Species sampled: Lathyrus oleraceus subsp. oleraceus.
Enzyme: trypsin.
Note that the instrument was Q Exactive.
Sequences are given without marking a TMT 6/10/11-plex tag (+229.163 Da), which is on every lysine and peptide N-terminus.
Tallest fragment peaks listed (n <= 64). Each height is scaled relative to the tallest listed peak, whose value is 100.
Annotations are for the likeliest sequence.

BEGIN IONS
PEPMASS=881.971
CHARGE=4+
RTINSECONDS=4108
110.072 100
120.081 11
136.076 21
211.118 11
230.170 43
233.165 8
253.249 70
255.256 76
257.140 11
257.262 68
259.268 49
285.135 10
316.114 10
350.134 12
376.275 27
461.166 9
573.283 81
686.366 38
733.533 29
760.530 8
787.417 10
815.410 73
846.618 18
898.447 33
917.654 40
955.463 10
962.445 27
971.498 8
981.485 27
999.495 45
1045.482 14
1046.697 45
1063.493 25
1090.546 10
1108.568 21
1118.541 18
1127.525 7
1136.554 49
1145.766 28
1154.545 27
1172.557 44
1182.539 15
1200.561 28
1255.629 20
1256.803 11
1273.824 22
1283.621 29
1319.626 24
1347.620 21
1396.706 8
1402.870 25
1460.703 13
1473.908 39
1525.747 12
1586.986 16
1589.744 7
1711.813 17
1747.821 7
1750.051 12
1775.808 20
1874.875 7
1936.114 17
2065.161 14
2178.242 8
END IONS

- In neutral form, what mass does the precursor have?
  Computed: 3523.855 Da. Method: (m/z − 1.00728) × 4.

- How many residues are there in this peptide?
  Residues: 24.

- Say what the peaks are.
  * 110.072 = H immonium
* 120.081 = F immonium
* 136.076 = Y immonium
* 230.170 = intact tag
* 257.140 = internal-HF-CO
* 285.135 = internal-HF
* 316.114 = internal-EGE
* 350.134 = internal-GEY
* 376.275 = y1
* 573.283 = b3
* 686.366 = b4
* 733.533 = y2
* 787.417 = a5
* 815.410 = b5
* 846.618 = y3
* 898.447 = b6-CH4SO
* 917.654 = y4
* 962.445 = b6
* 999.495 = b7-CH4SO
* 1045.482 = b7-H2O
* 1046.697 = y5
* 1063.493 = b7
* 1136.554 = b8-CH4SO
* 1145.766 = y6
* 1172.557 = a8
* 1182.539 = b8-H2O
* 1200.561 = b8
* 1256.803 = y7-NH3
* 1273.824 = y7
* 1283.621 = b9-CH4SO
* 1319.626 = a9
* 1347.620 = b9
* 1396.706 = b10-CH4SO
* 1402.870 = y8
* 1460.703 = b10
* 1473.908 = y9
* 1525.747 = b11-CH4SO
* 1586.986 = y10
* 1589.744 = b11
* 1711.813 = b13-CH4SO
* 1747.821 = a13
* 1750.051 = y11
* 1775.808 = b13
* 1874.875 = b14-CH4SO
* 1936.114 = y13
* 2065.161 = y14
* 2178.242 = y15

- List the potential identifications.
  NNDLEM[+15.9949]THFIEGEYLAEQVEAIKK
Confidence: 0.99
Close rivals: nothing close

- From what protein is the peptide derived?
  Ferritin-1, chloroplastic (P19975, Pisum sativum), residues 199 to 222 (not unique: other genes encoding it, 1).